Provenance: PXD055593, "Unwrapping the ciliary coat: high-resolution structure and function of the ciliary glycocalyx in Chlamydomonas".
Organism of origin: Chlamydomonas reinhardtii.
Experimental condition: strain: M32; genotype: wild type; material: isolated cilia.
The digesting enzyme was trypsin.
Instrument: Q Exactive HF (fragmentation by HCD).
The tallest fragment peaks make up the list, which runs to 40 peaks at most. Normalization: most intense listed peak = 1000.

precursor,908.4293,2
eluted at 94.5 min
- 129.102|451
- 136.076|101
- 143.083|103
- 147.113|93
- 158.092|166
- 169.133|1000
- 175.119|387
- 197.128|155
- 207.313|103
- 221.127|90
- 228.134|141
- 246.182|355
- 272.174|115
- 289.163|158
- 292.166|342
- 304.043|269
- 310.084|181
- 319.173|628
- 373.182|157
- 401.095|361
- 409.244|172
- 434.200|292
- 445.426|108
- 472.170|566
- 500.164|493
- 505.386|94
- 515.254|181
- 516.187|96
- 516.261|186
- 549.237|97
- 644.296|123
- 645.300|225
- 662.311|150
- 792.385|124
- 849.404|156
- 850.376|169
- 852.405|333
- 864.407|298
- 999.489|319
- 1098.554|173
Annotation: 319.17 is y3+, 175.12 is y1+, 999.49 is y9+, 434.20 is y4+, 1098.55 is y10+, 158.09 is y1-NH3+, 662.31 is y6+, 644.30 is y6-H2O+, 143.08 is b2+
Proposed peptide: AASSGNTEVTHVLDDGSR, good, 90%
Mods: none
Elemental formula: C72H118N24O31
Calculated mass: 1814.8395 Da
Precursor error: +2.5 ppm
Matched intensity: 24%
Cleavages seen: 7 of 17
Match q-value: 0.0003
Taxon: Chlamydomonas reinhardtii
Observed mass: 1814.844 Da
Peptide ends: one end was not made by the enzyme